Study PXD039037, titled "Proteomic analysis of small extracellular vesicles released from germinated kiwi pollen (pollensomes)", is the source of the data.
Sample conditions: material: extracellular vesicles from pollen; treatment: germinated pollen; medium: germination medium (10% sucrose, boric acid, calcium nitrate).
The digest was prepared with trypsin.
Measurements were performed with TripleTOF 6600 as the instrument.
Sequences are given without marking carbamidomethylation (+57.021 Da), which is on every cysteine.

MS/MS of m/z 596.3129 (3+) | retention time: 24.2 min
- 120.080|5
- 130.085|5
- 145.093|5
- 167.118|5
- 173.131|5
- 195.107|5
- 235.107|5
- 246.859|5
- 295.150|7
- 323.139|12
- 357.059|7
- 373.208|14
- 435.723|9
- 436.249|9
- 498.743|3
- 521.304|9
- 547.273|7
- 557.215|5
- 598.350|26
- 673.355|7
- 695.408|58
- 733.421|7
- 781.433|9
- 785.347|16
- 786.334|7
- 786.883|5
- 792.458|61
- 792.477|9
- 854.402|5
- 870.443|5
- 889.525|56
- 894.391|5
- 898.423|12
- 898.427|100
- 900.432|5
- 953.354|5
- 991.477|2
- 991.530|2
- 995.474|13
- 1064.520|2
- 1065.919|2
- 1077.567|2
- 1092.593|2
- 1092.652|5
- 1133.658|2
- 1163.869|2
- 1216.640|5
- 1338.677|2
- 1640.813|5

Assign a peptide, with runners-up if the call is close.
[Gln->pyro-Glu]-QNPPPHMLPPPPKPEK (high)

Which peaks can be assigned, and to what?
y1-NH3 = 130.085; b3 = 323.139; y3 = 373.208; y8-H2O^2 = 436.249; y5 = 598.350; y6 = 695.408; y14^2 = 781.433; b7 = 785.347; y7 = 792.458; y8 = 889.525; b8 = 898.423; b9 = 995.474; y10 = 1133.658; b15 = 1640.813